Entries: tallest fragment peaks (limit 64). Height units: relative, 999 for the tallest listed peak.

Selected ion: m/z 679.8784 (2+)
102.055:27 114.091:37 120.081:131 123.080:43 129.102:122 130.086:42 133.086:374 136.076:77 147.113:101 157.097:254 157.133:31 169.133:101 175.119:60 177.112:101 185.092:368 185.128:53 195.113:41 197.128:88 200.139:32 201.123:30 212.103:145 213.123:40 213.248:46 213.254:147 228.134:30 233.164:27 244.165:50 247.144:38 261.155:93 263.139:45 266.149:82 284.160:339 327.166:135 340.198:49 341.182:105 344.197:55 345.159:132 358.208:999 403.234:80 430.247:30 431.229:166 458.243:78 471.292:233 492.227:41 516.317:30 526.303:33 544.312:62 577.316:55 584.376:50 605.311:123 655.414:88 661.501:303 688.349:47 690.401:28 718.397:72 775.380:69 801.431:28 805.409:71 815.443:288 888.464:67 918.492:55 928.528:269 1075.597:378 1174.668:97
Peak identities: immonium F (120.081) | y1-H2O+ (129.102) | y1-NH3+ (130.086) | y1+ (147.113) | a2+ (157.097) | int(AL-CO) (157.133) | int(PV-CO) (169.133) | b2+ (185.092) | int(AL) (185.128) | int(PV) (197.128) | int(PN) (212.103) | int(VF) (247.144) | y2+ (261.155) | b3-H2O+ (266.149) | b3+ (284.160) | y3-H2O+ (340.198) | y3-NH3+ (341.182) | int(PVF) (344.197) | int(LC[+57.0215]A) (345.159) | y3+ (358.208) | a4+ (403.234) | b4+ (431.229) | int(LC[+57.0215]AL) (458.243) | y4+ (471.292) | int(FLC[+57.0215]A) (492.227) | a5+ (516.317) | b5-H2O+ (526.303) | b5+ (544.312) | y5+ (584.376) | y6+ (655.414) | int(PVFLC[+57.0215]A) (688.349) | b7+ (775.380) | y7+ (815.443) | b8+ (888.464) | y8+ (928.528) | y9+ (1075.597) | y10+ (1174.668)
Call: SPVFLC[+57.0215]ALLPNK
Certainty: 0.99
Chemical formula: C63H103N15O16S; Matched intensity: 72%; Cleavages seen: 10 of 11; Stretches of unproven order: S1-P2

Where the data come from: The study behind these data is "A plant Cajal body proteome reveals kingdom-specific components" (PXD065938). Species sampled: Nicotiana benthamiana. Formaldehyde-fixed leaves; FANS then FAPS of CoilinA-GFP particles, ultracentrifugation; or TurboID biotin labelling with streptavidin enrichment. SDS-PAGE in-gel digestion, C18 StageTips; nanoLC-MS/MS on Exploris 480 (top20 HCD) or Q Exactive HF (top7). The protease here was trypsin. Note that fragments of known charge are reported as if singly charged.